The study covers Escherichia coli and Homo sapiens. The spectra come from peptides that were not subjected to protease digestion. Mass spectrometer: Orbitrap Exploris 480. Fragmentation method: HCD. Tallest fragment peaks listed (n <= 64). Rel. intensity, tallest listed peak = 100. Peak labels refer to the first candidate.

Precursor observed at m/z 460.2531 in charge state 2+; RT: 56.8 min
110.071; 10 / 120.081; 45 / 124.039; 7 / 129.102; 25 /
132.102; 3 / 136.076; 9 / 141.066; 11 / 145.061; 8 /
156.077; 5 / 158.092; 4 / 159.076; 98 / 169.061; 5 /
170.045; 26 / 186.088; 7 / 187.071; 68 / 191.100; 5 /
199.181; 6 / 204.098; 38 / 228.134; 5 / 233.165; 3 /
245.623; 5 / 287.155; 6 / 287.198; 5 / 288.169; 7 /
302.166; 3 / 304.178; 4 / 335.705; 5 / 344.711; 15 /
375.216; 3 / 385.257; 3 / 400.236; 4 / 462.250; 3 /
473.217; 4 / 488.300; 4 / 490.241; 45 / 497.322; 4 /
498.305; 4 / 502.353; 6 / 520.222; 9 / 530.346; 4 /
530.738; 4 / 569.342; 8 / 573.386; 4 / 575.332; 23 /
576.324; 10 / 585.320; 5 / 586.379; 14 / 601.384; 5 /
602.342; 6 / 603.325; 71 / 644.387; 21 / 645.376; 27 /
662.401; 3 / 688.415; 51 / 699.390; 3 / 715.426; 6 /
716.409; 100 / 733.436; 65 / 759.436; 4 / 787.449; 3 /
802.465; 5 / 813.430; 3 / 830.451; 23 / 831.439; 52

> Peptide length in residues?
Peptide length = 8 residues.

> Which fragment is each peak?
120.08 imm. F; 159.08 a(2); 169.06 b(2)-H2O; 186.09 y(2)-H2O; 187.07 b(2); 204.10 y(2); 228.13 int IN; 245.62 b(4)++; 302.17 b(5)++; 304.18 int FR; 375.22 int AFR; 473.22 b(4)-NH3; 488.30 int AFRL; 490.24 b(4); 497.32 int RLIN; 530.35 int FRLI; 569.34 y(5)-NH3; 575.33 a(5); 585.32 b(5)-H2O; 603.33 b(5); 688.42 a(6); 716.41 b(6); 733.44 y(6); 787.45 y(7)-NH3; 813.43 b(7)-NH3; 830.45 b(7)

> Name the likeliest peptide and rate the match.
1) DAFRLINA (confident)